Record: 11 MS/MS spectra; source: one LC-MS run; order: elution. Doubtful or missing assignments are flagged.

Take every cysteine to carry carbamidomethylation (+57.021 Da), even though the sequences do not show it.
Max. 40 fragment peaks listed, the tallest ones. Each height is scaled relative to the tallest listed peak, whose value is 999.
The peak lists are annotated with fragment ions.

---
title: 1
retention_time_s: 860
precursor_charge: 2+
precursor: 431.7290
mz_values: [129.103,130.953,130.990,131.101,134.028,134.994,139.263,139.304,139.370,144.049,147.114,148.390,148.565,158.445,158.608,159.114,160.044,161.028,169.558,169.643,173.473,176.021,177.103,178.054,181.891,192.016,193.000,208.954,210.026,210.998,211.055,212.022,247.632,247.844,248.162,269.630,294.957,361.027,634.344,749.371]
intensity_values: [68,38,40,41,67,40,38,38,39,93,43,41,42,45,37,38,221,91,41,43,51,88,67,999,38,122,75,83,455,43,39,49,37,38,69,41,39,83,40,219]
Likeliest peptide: no confident match

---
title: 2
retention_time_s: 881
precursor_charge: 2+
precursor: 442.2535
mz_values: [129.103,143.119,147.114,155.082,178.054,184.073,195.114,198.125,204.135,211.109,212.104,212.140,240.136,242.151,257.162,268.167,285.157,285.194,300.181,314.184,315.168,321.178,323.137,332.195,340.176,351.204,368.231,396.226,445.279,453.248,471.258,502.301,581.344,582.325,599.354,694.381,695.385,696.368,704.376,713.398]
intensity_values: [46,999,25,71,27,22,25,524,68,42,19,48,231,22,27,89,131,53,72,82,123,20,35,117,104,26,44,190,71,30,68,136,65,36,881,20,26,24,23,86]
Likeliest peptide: none found

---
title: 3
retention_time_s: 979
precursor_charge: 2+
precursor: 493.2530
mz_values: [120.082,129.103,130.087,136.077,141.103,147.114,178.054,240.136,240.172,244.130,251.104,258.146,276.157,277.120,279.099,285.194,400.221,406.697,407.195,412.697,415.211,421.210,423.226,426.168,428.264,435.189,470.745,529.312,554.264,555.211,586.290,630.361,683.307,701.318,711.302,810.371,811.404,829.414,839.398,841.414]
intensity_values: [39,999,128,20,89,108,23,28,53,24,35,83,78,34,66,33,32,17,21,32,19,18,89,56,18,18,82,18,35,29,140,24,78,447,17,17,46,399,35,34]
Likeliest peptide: not identified

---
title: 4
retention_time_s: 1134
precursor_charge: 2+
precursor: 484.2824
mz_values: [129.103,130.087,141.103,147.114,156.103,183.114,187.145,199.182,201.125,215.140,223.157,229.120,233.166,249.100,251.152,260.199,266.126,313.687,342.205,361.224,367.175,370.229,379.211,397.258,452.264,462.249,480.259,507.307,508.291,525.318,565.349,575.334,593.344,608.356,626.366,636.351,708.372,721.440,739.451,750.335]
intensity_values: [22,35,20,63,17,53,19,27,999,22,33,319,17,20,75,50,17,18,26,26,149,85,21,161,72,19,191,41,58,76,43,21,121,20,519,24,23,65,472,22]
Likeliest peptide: no reliable match

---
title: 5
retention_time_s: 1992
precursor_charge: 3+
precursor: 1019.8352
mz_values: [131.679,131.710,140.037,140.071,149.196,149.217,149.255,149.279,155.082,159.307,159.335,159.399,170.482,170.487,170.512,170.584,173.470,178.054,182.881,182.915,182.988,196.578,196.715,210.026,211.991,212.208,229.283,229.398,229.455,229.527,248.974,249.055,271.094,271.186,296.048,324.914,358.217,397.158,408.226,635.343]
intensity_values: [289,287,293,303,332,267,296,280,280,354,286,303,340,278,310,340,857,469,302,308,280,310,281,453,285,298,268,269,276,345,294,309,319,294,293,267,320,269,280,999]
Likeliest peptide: unidentified

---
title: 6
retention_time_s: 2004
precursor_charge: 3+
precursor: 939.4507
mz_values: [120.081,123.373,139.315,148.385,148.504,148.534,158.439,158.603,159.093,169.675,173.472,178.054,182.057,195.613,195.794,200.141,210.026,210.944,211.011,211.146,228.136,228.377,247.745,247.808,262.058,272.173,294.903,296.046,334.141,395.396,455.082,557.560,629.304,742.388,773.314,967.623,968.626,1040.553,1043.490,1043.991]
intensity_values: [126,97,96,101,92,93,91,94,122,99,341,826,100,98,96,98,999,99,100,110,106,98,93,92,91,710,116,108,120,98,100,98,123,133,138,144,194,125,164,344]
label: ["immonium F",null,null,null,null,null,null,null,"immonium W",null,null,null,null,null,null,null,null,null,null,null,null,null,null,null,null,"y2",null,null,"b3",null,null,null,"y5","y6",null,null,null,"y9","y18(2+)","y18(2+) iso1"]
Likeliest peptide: ADFVLANPPFNDSDWSGQLLQNDPR
Confidence in the match: 0.90
Modifications: none
Chemical formula: C125H182N34O41
Calculated monoisotopic mass: 2815.3202 Da
Source protein: site-specific DNA-methyltransferase (adenine-specific) (KsCSTR_08570, A0A6G7GL09)

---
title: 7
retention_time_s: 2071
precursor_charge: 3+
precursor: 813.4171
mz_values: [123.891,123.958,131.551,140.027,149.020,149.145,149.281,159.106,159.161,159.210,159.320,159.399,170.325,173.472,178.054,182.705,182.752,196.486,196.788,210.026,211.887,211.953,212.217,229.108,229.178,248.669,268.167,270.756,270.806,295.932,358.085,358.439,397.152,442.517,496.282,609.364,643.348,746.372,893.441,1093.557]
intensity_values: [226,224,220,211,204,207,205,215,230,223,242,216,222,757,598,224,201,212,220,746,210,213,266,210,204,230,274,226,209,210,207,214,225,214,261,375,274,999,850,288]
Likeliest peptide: none found

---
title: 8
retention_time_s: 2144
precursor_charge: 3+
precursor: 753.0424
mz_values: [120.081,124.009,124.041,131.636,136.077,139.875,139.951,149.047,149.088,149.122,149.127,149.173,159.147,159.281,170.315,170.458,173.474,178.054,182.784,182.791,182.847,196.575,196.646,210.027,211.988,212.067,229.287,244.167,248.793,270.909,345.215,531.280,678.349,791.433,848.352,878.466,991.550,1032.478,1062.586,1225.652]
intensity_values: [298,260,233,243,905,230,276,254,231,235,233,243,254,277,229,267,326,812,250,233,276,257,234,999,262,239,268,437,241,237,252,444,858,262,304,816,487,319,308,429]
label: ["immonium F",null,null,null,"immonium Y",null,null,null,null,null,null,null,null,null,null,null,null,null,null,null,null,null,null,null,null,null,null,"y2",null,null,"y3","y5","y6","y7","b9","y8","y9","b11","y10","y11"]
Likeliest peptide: ENFGGTAGNIAYALSLFGETPK
Confidence in the match: 0.90
Modifications: none
Chemical formula: C102H153N25O33
Calculated monoisotopic mass: 2256.1063 Da
Source protein: Putative ribokinase RbsK (rbsK, Q1PYW4)

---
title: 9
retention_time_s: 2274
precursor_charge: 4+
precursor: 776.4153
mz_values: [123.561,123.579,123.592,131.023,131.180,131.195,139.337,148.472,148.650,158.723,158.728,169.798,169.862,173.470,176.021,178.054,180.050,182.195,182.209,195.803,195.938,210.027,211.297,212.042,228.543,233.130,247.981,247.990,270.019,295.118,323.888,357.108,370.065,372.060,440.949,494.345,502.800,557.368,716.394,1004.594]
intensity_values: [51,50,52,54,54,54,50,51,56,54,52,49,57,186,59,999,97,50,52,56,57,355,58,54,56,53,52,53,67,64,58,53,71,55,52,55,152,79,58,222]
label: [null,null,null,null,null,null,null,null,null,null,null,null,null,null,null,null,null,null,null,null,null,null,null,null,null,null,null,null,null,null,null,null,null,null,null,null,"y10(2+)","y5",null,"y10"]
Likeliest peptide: GANPYGGAEAVVSHLVSATFGLPAAHAPLLSK
Confidence in the match: 0.60
Close rivals: anything else (prob. 0.40)

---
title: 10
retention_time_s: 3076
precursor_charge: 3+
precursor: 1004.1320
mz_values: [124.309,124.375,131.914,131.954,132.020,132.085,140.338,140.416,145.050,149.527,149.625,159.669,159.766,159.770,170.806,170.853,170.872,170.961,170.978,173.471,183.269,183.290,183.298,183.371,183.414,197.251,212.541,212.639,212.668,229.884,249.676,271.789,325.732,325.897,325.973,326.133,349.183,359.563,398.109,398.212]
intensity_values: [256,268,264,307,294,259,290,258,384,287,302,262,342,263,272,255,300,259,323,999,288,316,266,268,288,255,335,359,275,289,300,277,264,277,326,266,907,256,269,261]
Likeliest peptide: not identified

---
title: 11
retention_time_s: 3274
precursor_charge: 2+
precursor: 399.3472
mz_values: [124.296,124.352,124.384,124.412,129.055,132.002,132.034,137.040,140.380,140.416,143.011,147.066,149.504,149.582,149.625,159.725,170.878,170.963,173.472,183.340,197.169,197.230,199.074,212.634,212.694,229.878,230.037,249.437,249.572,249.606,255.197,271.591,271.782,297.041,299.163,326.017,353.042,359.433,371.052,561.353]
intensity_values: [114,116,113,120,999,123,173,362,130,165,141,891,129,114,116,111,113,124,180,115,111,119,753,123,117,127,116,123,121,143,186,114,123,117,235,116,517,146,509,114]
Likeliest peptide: unknown

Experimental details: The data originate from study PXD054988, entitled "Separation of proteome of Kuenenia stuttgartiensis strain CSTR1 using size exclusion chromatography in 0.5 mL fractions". This one is from Candidatus Kuenenia stuttgartensis. For digestion, trypsin was used. Measured on Orbitrap Fusion (HCD).